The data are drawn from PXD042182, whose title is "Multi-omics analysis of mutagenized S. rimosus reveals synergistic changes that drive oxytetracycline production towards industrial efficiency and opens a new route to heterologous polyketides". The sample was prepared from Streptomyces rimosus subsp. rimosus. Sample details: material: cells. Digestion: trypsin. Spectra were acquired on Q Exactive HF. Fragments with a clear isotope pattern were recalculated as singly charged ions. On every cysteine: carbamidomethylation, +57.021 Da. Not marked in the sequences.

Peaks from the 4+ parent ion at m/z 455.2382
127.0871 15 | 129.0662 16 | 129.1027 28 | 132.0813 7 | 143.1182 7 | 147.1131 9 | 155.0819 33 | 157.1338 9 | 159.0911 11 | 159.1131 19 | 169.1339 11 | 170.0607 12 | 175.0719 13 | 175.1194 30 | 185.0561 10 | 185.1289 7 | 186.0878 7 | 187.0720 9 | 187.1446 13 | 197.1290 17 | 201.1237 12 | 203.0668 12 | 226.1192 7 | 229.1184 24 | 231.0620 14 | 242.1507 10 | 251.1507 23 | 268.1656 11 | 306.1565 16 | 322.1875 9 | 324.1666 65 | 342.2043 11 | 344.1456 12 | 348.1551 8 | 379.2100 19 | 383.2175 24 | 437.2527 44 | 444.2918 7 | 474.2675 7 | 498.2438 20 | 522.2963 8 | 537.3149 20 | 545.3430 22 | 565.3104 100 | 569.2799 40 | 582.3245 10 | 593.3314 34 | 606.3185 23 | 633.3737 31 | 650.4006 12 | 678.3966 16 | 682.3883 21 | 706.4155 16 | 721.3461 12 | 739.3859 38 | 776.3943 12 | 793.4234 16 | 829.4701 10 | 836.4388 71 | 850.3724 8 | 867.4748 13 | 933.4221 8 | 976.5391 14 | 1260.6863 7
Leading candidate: GAADDKGQVFFHTLGVR
Probability correct: 0.99
Could also be: none in contention
Precursor mass error: +0.9 ppm | Explained intensity: 18% | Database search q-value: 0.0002 | Protein match: Succinyl-diaminopimelate desuccinylase (dapE2, A0ABY3YYW8) | Position in protein: 122-138 | Measured neutral mass: 1816.924 Da | Residues whose order the peaks leave open: G1-A2, A3-K6, G7-V9, F11-H12, L14-V16
Annotated peaks:
175.1194 y1
444.2918 y4
545.3430 y5
829.4701 y7
976.5391 y8
1260.6863 y11
129.0662 b2
593.3314 y10-18^2
836.4388 y15-18^2